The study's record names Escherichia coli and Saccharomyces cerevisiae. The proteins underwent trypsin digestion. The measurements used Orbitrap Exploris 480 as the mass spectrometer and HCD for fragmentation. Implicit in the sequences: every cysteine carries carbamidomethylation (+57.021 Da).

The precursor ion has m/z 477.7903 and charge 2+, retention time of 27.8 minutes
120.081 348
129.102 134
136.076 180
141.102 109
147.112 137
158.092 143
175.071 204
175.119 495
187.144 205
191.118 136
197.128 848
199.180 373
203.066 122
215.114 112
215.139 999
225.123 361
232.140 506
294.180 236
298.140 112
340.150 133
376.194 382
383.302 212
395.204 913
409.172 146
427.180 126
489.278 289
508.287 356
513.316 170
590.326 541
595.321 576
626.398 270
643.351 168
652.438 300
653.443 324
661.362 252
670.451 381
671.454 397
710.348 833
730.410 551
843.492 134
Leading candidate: TGGILAAPVR
Estimated confidence: high
Lower-ranked matches: none close
Modifications: none
Formula: C42H75N13O12
Monoisotopic mass: 953.5658 Da
Explained intensity: 8%
Protein: 2-C-methyl-D-erythritol 4-phosphate cytidylyltransferase (ispD, Q8X7Y4)
Taxon: Escherichia coli
Stretches of unproven order: T1-I4, A6-V9
Peak assignments: y1-NH3 = 158.092; y1 = 175.119; y5 = 513.316; y6 = 626.398
Likely interfering peptide: ELDSLYGR/2 at m/z 476.74, with y2 = 232.140; y3 = 395.204; y4 = 508.287; y5 = 595.321; y6 = 710.348